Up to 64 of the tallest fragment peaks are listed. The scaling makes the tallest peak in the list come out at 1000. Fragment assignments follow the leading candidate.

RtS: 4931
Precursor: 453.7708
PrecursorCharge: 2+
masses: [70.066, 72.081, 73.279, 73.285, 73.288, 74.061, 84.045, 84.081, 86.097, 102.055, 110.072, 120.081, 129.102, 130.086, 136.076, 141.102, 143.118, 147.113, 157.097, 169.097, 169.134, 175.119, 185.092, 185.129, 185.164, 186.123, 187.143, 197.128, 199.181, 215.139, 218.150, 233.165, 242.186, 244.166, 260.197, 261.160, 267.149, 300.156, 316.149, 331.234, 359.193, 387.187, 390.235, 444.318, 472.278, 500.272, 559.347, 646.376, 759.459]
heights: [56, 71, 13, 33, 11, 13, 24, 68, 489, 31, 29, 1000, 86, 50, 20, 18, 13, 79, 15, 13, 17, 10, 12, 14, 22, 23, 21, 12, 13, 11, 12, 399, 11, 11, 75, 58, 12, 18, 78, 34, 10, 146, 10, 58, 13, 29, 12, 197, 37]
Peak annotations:
imm(K-NH3) 84.081
imm(L/I) 86.097
imm(F) 120.081
y1-H2O 129.102
y1-NH3 130.086
y1 147.113
internal LA 185.129
a2 233.165
y2-H2O 242.186
y2 260.197
b2 261.160
internal DLA 300.156
internal LSD 316.149
y3 331.234
internal SDLA 387.187
y4 444.318
y5 559.347
y6 646.376
y7 759.459
What it could be: {"FLSDLAIK": "high"}
Modified residues: none
Precursor error: +5.3 ppm
Protein: Peptidase M3A/M3B catalytic domain-containing protein (NEMVEDRAFT_v1g178888, A7RJZ8)
Protein's organism: Nematostella vectensis
Observed mass: 905.527 Da
Stretches of unproven order: none

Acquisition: Sample: Nematostella vectensis. The peptides come from proteins digested with trypsin. Tandem mass spectra were obtained on Q Exactive by means of HCD fragmentation.